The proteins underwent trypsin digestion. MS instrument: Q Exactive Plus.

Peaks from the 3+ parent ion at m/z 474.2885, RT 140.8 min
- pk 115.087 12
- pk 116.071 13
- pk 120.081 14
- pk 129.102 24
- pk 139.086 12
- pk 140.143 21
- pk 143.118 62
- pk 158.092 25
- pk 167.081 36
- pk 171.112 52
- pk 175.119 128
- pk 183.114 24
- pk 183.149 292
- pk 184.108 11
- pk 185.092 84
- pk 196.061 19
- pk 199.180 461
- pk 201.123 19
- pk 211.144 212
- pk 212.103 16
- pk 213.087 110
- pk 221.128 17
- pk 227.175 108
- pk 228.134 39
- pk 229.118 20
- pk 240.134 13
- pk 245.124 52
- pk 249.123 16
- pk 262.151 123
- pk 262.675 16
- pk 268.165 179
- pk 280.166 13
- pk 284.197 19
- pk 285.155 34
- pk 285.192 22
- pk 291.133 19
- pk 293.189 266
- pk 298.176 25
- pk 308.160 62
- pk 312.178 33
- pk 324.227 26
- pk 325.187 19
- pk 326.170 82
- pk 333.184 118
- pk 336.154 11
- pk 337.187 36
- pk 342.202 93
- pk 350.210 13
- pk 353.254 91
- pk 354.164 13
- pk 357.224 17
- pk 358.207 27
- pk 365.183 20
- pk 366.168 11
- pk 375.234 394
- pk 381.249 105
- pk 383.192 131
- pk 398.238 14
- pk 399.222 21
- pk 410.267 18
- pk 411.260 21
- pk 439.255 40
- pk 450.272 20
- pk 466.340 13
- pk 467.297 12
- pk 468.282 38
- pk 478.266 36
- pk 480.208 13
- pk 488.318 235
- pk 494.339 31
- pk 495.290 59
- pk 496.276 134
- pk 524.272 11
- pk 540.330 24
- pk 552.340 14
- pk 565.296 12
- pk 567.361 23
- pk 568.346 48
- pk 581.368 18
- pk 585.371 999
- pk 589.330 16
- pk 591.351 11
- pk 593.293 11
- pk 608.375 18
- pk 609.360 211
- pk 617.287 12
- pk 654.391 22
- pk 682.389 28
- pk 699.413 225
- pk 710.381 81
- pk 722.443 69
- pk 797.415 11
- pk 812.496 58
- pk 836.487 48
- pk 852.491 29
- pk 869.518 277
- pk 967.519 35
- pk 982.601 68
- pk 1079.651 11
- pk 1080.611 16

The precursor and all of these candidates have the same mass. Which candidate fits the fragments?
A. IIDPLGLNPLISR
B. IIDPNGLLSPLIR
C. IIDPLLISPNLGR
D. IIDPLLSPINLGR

It's A: IIDPLGLNPLISR.

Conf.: firm
Fragment annotation: y(1) = 175.119, y(2) = 262.151, y(3) = 375.234, y(4) = 488.318, y(5) = 585.371, y(5)++ = 293.189, y(6) = 699.413, y(6)++ = 350.210, y(7) = 812.496, y(8) = 869.518, y(9) = 982.601, y(10) = 1079.651, y(10)++ = 540.330, y(12)++ = 654.391, b(2) = 227.175, b(3) = 342.202, b(4) = 439.255, b(5) = 552.340, b(6) = 609.360, b(7) = 722.443, b(8) = 836.487, y(1)-NH3 = 158.092, y(2)-NH3 = 245.124, y(3)-H2O = 357.224, y(3)-NH3 = 358.207, y(5)-H2O = 567.361, y(5)-NH3 = 568.346, y(6)-NH3 = 682.389, y(7)-NH3++ = 398.238, y(8)-NH3 = 852.491, y(11)-NH3++ = 589.330, b(6)-H2O = 591.351, a(2) = 199.180, a(4) = 411.260, a(6) = 581.368, parent-H2O+++ = 468.282, internal LG-CO = 143.118, internal LG = 171.112, internal IS-H2O = 183.114, internal PL-CO = 183.149, internal NP-CO = 184.108, internal DP-CO = 185.092, internal IS = 201.123, internal PL = 211.144, internal NP = 212.103, internal DP = 213.087, internal LN = 228.134, internal ID = 229.118, internal PLG = 268.165, internal LGL = 284.197, internal GLN = 285.155, internal PLI = 324.227, internal LNP = 325.187, internal IDP = 326.170, internal PLGL = 381.249, internal DPLG = 383.192, internal PLGLN = 495.290